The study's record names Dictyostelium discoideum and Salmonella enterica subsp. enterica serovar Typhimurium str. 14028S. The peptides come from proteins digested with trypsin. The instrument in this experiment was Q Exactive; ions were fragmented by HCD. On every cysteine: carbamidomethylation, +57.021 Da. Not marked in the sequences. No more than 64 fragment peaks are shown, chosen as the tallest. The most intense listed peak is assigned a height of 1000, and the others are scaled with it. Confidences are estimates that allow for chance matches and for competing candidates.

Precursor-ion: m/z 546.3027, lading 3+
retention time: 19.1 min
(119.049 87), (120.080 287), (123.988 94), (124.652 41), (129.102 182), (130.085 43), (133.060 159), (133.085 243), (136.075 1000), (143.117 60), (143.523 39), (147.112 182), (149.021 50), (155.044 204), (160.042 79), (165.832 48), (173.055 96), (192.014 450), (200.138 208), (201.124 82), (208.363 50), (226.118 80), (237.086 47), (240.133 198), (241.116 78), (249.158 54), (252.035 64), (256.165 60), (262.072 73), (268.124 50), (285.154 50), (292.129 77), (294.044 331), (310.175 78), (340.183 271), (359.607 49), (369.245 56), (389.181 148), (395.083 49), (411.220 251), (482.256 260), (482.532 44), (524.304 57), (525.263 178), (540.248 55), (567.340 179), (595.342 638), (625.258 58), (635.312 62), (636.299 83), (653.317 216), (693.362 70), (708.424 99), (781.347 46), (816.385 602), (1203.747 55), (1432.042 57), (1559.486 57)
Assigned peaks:
147.112 → y1 +K
310.175 → y2 +Y
411.220 → y3 +T
525.263 → y4 +N
653.317 → y5 +Q
816.385 → y6 +Y
524.304 → b5
595.342 → b6 +A
708.424 → b7 +L
129.102 → y1-H2O
130.085 → y1-NH3
635.312 → y5-H2O
636.299 → y5-NH3
241.116 → int(PE[Methyl])
256.165 → int(AAL)
292.129 → int(YQ)
340.183 → int(PE[Methyl]V)
369.245 → int(AALI)
482.256 → int(PE[Methyl]VAA)
136.075 → immonium Y
Best candidate: LPE[Methyl]VAALIYQNTYK (low, 50%)